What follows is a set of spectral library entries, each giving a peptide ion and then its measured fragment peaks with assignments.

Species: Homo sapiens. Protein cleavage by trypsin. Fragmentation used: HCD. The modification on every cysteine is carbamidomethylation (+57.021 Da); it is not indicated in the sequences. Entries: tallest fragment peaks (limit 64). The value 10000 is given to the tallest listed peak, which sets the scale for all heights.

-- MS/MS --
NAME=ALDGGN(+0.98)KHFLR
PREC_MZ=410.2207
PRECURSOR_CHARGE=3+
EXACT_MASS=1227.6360
110.072  1842 = imm H
120.082  3333 = imm F
129.103  6055
130.087  1143
136.076  515
147.114  1483
157.134  8643 = a2
158.093  519 = y1-NH3
173.056  802 = int DG
175.120  4421 = y1
183.114  731
185.129  1573 = b2
186.091  250
198.125  806
201.124  2734 = int LD-CO
226.120  1532
229.119  1428 = int LD
230.078  533 = int DGG
231.115  1206
231.125  1392
239.151  244
240.135  495
244.130  1197 = int N(+0.98)K
257.142  394 = int HF-CO
258.146  842
283.141  1689
285.135  1129 = int HF
286.670  2235 = y4^2+
288.204  1603 = y2
295.012  730
305.994  512
327.078  1149
348.215  581
350.718  1631 = y5^2+
369.126  826
380.210  610
399.225  471
408.232  950 = y6^2+
412.190  780
435.274  4841 = y3
446.238  238
456.246  860
465.254  1896 = y8^2+
477.225  431
481.290  246
499.296  1466
500.266  814
513.762  1267 = y9-H2O^2+
522.769  2510 = y9^2+
547.302  454
555.309  641 = y4-NH3
559.253  465
572.334  10000 = y4
582.340  656
592.254  497
610.334  2004
632.319  244
700.428  1787 = y5
723.416  1306
815.459  435 = y6
823.482  231
851.485  969
852.469  450
872.475  232 = y7
Match confidence: very high

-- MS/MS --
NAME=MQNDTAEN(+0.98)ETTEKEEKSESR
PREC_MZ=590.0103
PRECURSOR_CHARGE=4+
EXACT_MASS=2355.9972
101.072  1054 = imm Q
102.055  10000 = imm E
104.053  9170 = imm M
115.087  1836
129.066  1154
129.102  7671
130.050  2245
134.045  1315
136.076  1399
137.116  6475
145.097  939 = int TA-CO
147.113  931
149.075  3828
155.127  1611
173.092  2158 = int TA
175.072  901
175.120  2803 = y1
181.061  1033
185.056  1986
187.071  1559
189.087  895 = int DT-CO
199.071  3374 = int DT-H2O
201.086  1970 = int AE
203.066  1776
217.082  4089 = int DT
227.066  2710 = int EN(+0.98)-H2O
230.077  2379 = int ND
231.098  894 = int ET
240.134  1541
241.082  2191 = int EE-H2O
243.080  2546 = b2-NH3
244.093  940
245.077  6870 = int EN(+0.98)
259.092  984 = int EE
260.106  3232 = b2
262.152  4724 = y2
286.610  977
327.129  1720
328.114  913
331.123  921 = int NDT
424.148  916
478.228  4656 = y4
489.171  1675 = b4
496.758  2479 = y8^2+
497.252  1029
560.249  972
561.270  863 = y9^2+
561.779  911
572.211  1862 = b5-H2O
606.317  2031 = y5
611.799  3662 = y10^2+
662.325  6455 = y11^2+
693.310  950
718.345  2433 = y6-NH3
726.848  4341 = y12^2+
735.360  2212 = y6
775.347  2407 = y13-H2O^2+
784.357  7778 = y13^2+
839.874  2428 = y14-H2O^2+
840.383  2742 = y14-H2O^2+ isotope
848.879  3357 = y14^2+
864.405  4346 = y7
884.396  2781 = y15^2+
992.506  2314 = y8
Match confidence: very high

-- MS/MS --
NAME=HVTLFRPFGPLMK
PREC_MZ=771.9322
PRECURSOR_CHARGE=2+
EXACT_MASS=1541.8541
110.071  4517 = imm H
120.081  1180 = imm F
129.102  749 = y1-H2O
130.086  609 = y1-NH3
138.066  598
147.112  1072 = y1
164.118  1168
192.113  407
209.139  10000 = a2
219.149  880
237.134  8794 = b2
247.143  290
260.142  233 = y2-H2O
276.145  966
278.153  1166 = y2
313.024  288
338.181  742 = b3
375.202  279
433.255  393 = b4-H2O
451.265  347 = b4
488.289  510 = y4
518.307  250 = int TLFR
528.293  285 = b9^2+
545.312  501 = y5
576.817  383 = b10^2+
598.333  324 = b5
619.364  582
624.360  296 = b11-H2O^2+
633.359  1630 = b11^2+
653.868  393 = y11^2+
698.880  797 = b12^2+
703.404  729 = y12^2+
707.885  257
754.429  924 = b6
762.927  743 = p-H2O^2+
763.432  762 = p-H2O^2+ isotope
775.383  240
789.430  931 = y7
819.440  236
913.422  283
937.973  414
945.533  553 = y8
969.972  389
993.490  249
1001.609  275
1002.002  296
1025.494  234
1029.591  528
1033.999  288
1055.577  522 = b9
1092.600  1092 = y9
1132.646  250
1160.628  526
1178.638  1030
1205.686  1049 = y10
1237.720  497 = a11
1262.700  314
1265.715  767 = b11
1288.725  449 = y11-H2O
1289.719  765
1306.733  8525 = y11
1368.768  312
1396.756  298 = b12
1405.802  1527 = y12
Match confidence: very high